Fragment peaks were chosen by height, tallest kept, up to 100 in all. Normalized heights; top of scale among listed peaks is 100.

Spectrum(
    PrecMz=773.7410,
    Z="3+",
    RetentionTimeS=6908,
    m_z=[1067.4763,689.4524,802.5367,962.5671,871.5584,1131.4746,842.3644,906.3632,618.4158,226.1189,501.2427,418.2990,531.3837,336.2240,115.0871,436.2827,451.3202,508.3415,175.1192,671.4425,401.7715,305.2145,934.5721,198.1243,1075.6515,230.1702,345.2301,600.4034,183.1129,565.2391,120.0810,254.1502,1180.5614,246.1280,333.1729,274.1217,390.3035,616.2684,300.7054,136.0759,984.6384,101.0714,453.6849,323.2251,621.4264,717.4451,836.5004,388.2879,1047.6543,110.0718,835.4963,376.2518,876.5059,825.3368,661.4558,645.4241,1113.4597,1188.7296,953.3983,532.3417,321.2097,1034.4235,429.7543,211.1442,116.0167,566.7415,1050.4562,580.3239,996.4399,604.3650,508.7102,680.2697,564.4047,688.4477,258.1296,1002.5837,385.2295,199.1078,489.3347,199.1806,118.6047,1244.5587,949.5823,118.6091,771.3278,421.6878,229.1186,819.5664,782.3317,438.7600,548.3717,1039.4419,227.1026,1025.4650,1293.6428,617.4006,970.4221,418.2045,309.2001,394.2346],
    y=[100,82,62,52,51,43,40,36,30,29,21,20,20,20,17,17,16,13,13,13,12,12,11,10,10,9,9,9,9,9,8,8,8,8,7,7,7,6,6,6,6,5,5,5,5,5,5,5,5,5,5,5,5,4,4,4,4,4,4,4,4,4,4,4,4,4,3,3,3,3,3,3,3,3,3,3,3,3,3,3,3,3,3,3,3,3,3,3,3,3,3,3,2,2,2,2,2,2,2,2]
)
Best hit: (tmtpro)-LLSALC(cam)ILPQPEDM(ox)NER
Est. probability: 99%
Precursor error: +3.3 ppm
Matched intensity: 66%
Source protein: Protein diaphanous homolog 1 (DIAPH1, O60610)
Location: 262-278
Precursor neutral mass: 2318.201 Da
Fragment ions:
  101.0714 imm. Q
  175.1192 y1
  198.1243 PQ-CO internal
  199.1078 PE-CO internal
  211.1442 LP internal
  226.1189 PQ internal
  227.1026 PE internal
  274.1217 y4-H2O 2+
  305.2145 tag ion
  390.3035 a1
  418.2045 y3
  418.2990 b1
  421.6878 y7-CH4SO 2+
  453.6849 y7 2+
  501.2427 y4-CH4SO
  508.7102 y8-H2O 2+
  531.3837 b2
  565.2391 y4
  600.4034 b3-H2O
  616.2684 y5-CH4SO
  618.4158 b3
  661.4558 a4
  671.4425 b4-H2O
  680.2697 y5
  689.4524 b4
  802.5367 b5
  842.3644 y7-CH4SO
  906.3632 y7
  934.5721 a6
  962.5671 b6
  970.4221 y8-CH4SO
  1034.4235 y8
  1047.6543 a7
  1067.4763 y9-CH4SO
  1075.6515 b7
  1113.4597 y9-H2O
  1131.4746 y9
  1180.5614 y10-CH4SO
  1188.7296 b8
  1244.5587 y10
  1293.6428 y11-CH4SO

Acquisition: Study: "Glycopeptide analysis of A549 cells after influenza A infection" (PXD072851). Sample details: organism: Homo sapiens; influenza A virus; strain: A549; material: cells; fraction: F14. Digestion enzyme: trypsin. The fragments were produced by HCD.